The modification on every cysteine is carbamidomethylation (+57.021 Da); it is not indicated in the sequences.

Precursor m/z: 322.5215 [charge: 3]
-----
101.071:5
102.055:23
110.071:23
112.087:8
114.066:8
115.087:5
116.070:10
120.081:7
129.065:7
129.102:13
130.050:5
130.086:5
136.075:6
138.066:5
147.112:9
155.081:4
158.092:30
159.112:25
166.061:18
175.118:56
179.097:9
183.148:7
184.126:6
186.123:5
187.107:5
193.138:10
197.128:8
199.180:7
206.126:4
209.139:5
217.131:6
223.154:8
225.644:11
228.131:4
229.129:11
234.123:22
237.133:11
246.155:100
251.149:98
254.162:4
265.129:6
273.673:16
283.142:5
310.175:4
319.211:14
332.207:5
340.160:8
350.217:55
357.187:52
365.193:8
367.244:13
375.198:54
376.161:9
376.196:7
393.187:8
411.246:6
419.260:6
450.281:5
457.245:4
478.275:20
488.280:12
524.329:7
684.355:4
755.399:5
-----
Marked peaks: 175.118 [y1] | 246.155 [y2] | 375.198 [y3] | 488.280 [y4] | 251.149 [b2] | 350.217 [b3] | 478.275 [b4] | 158.092 [y1-NH3] | 229.129 [y2-NH3] | 357.187 [y3-H2O] | 179.097 [y3-H2O²⁺] | 332.207 [b3-H2O] | 223.154 [a2] | 450.281 [a4] | 209.139 [internal HV-CO] | 228.131 [internal VQ] | 237.133 [internal HV] | 365.193 [internal HVQ] | 101.071 [imm Q] | 102.055 [imm E] | 110.071 [imm H] | 112.087 [imm R-NH3]
Peptide matches: {"LHVQLEAR": "99%"}
Elemental formula: C42H72N14O12 | Calculated mass: 964.5454 Da | Error: -2.8 ppm | Bonds covered: 6 of 7 | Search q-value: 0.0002 | Order taken from the database: L1-H2

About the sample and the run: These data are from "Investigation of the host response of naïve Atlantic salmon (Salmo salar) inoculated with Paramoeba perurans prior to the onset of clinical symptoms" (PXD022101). The sample analysed here came from Salmo salar. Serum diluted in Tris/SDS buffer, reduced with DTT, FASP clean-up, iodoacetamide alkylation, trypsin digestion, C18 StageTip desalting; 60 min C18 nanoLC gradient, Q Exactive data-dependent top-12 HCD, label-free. The sample: material: blood serum. Protein cleavage by trypsin. The instrument in this experiment was Q Exactive; ions were fragmented by HCD.